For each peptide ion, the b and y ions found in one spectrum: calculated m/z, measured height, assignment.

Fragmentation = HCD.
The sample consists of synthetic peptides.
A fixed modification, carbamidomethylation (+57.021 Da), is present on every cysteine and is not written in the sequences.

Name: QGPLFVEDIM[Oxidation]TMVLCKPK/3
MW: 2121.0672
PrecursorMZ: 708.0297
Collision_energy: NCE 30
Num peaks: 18
147.113 91 y1
244.166 386 y2
372.261 94 y3
532.291 302 y4
562.287 150 y9²⁺
618.829 153 y10²⁺
645.375 509 y5
676.343 134 y11²⁺
740.864 422 y12²⁺
744.444 641 y6
790.398 999 y13²⁺
863.932 681 y14²⁺
875.484 328 y7
886.430 97 b8
920.474 94 y15²⁺
969.001 150 y16²⁺
976.532 474 y8
1123.567 230 y9

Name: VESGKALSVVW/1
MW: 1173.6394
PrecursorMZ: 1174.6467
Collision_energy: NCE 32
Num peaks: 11
205.097 32 y1
229.118 153 b2
316.150 160 b3
373.172 78 b4
501.267 416 b5
572.304 999 b6
685.388 720 b7
772.420 431 b8
871.488 651 b9
946.536 54 y9
970.557 464 b10

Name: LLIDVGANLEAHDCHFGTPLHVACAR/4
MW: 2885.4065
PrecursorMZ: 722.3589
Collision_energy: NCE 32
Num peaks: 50
175.119 82 y1
227.175 999 b2
246.156 23 y2
340.259 51 b3
357.179 228 y6²⁺
406.187 44 y3
413.721 21 y7²⁺
455.286 157 b4
462.248 262 y8²⁺
477.224 260 y4
509.243 8 y13³⁺
512.771 30 y9²⁺
541.282 28 y10²⁺
554.355 31 b5
576.292 273 y5
593.272 26 y15³⁺
614.816 77 y11²⁺
616.951 37 y16³⁺
659.965 34 y17³⁺
683.346 42 y12²⁺
697.660 55 y18³⁺
713.351 236 y6
725.362 11 b20³⁺
735.674 115 y19³⁺
759.353 112 y20³⁺
763.361 134 y13²⁺
778.360 500 y21³⁺
811.383 224 y22³⁺
820.875 115 y14²⁺
826.435 53 y7
849.725 219 y23³⁺
887.420 117 y24³⁺
889.404 182 y15²⁺
923.488 422 y8
924.923 238 y16²⁺
982.470 9 b18²⁺
989.444 182 y17²⁺
1024.536 45 y9
1045.986 94 y18²⁺
1081.557 203 y10
1087.539 15 b20²⁺
1103.007 123 y19²⁺
1138.526 39 y20²⁺
1167.037 125 y21²⁺
1216.571 26 y22²⁺
1228.625 77 y11
1274.084 22 y23²⁺
1365.684 20 y12
1525.715 21 y13
1640.742 11 y14